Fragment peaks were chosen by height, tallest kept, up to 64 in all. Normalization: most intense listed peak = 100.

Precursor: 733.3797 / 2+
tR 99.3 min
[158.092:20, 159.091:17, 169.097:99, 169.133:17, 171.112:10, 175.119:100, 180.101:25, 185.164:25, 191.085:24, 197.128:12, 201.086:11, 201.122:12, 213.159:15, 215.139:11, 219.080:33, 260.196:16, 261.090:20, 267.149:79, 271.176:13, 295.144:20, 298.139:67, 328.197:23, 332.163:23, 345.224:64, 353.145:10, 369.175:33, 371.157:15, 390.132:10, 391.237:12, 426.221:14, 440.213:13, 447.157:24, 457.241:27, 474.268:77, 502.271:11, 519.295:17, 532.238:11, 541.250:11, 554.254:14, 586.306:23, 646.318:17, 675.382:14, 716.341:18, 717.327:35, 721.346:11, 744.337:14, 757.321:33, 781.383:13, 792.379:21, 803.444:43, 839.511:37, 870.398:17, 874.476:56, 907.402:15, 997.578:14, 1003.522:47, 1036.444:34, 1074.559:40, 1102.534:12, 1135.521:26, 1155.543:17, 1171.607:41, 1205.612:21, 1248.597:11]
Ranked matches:
* FFPAEAAGGVQMLK [99%]
PTMs: none
Formula: C68H104N16O18S
Calculated mass: 1464.7435 Da
Explained intensity: 33%
Bonds covered: 9 of 13
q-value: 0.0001
Protein: 2-dehydro-3-deoxy-phosphogluconate aldolase (eda, Q1LDZ6)
Location: 134-147
Order taken from the database: A7-G8, G9-V10, L13-K14
What each peak is:
m/z 260.196: y2
m/z 391.237: y3
m/z 519.295: y4
m/z 675.382: y6
m/z 803.444: y8
m/z 874.476: y9
m/z 1003.522: y10
m/z 502.271: y10^2+
m/z 1074.559: y11
m/z 1171.607: y12
m/z 586.306: y12^2+
m/z 295.144: b2
m/z 716.341: b7-H2O
m/z 267.149: a2
m/z 298.139: internal PAE
m/z 369.175: internal PAEA
m/z 440.213: internal PAEAA

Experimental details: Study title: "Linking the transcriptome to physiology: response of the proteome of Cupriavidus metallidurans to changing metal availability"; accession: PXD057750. Derived from Cupriavidus metallidurans CH34. Experimental condition: medium: Tris-buffered mineral salt medium with sodium gluconate. The protease used was trypsin. Spectra from Orbitrap Exploris 480, fragmentation method HCD.